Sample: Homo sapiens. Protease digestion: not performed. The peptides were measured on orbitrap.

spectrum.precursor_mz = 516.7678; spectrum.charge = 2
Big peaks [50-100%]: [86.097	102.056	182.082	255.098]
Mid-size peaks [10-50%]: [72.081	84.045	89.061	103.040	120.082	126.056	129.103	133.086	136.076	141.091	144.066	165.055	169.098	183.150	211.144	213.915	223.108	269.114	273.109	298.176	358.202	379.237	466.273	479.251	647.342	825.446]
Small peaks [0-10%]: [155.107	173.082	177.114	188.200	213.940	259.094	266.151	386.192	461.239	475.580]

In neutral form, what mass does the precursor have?
The expression (m/z − 1.00728) × 2 evaluates to 1031.521 Da.

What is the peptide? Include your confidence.
(+42.01)-TELPAPLSY 99%

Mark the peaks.
E-H2O immonium = 84.045, L/I immonium = 86.097, E immonium = 102.056, Y immonium = 136.076, b1 = 144.066, PA internal = 169.098, y1 = 182.082, LP-CO internal = 183.150, LP internal = 211.144, b2-H2O = 255.098, PAP internal = 266.151, y2 = 269.114, b2 = 273.109, PLS internal = 298.176, a3 = 358.202, LPAP internal = 379.237, b3 = 386.192, y4-H2O = 461.239, y4 = 479.251, y6 = 647.342

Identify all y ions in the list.
y1, y2, y4 and y6.